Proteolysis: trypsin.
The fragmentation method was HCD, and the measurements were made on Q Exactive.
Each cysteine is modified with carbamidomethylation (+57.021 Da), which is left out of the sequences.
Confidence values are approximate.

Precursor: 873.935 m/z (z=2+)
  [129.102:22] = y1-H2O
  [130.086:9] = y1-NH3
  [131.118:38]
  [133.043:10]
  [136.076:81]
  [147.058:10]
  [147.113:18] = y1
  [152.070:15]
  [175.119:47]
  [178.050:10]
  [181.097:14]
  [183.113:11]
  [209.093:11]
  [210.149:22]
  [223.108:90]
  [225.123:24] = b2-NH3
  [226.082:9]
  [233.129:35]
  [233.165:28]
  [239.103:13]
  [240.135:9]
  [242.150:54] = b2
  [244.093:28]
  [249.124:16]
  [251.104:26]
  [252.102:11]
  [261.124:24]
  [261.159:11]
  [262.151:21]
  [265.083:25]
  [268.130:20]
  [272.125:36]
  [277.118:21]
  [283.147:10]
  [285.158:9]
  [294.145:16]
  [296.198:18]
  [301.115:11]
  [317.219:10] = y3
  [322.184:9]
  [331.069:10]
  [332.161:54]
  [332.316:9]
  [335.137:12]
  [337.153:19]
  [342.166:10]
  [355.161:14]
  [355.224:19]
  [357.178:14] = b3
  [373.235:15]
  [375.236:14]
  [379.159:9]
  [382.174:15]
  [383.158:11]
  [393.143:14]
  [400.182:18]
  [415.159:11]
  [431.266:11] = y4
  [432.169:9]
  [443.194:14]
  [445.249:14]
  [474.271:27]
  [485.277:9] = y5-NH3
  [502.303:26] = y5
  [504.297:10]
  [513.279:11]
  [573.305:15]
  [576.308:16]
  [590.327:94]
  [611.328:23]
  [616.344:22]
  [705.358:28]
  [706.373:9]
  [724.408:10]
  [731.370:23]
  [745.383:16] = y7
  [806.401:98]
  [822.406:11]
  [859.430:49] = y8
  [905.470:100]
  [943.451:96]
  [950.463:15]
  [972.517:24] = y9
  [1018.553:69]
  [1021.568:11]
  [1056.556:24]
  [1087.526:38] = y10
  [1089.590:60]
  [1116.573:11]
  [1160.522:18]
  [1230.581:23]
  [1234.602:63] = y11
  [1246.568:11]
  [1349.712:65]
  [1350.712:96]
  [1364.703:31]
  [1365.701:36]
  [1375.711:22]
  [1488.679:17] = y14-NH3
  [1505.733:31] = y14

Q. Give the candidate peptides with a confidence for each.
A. IQDGVFDINNEANGIK (high)

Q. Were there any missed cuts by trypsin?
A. It has none.

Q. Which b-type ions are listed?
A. b2 and b3.